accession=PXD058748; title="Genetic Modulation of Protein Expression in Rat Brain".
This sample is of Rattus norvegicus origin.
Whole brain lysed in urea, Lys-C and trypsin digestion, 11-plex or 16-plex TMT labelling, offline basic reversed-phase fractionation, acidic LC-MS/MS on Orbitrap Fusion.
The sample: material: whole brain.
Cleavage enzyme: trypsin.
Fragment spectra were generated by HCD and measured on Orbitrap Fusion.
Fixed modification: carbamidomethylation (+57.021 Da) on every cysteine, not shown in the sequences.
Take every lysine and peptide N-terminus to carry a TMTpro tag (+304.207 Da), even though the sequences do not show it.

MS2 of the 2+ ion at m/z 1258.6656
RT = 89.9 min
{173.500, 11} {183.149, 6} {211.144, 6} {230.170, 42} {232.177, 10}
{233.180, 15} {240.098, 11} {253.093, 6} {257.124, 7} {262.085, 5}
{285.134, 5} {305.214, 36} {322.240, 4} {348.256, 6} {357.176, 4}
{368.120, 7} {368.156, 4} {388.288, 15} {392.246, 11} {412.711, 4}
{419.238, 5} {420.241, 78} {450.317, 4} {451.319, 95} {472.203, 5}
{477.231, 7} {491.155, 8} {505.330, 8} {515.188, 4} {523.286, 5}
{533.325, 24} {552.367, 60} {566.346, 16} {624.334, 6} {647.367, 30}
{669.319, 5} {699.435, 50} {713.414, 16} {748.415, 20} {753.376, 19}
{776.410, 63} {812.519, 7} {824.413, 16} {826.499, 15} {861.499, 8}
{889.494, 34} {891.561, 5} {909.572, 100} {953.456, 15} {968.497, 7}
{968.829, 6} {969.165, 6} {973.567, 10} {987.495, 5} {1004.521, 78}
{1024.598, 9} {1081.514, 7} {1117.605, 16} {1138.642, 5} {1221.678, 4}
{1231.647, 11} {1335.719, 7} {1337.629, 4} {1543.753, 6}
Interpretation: DINEIDINM(ox)NDPLFTK
Confidence in the match: secure
Modified residues: oxidation on M9 | Calculated monoisotopic mass: 2515.3125 Da | Precursor mass error: +1.6 ppm | Matched intensity: 71% | Backbone bonds with an ion: 15 of 15 | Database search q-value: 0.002 | Protein's organism: Rattus norvegicus | Residues whose order the peaks leave open: none
What each peak is:
183.149	internal PL-CO
211.144	internal PL
262.085	internal NM(ox)
305.214	cleaved tag
357.176	internal INE
392.246	a1
420.241	b1
451.319	y1
472.203	internal NEID
491.155	internal NM(ox)ND
505.330	a2
533.325	b2
552.367	y2
647.367	b3
699.435	y3
748.415	a4
776.410	b4
812.519	y4
861.499	a5
889.494	b5
891.561	y5-H2O
909.572	y5
987.495	b6-NH3
1004.521	b6
1024.598	y6
1117.605	b7
1138.642	y7
1221.678	y8-CH4SO
1231.647	b8
1335.719	y9-CH4SO
1543.753	b11-CH4SO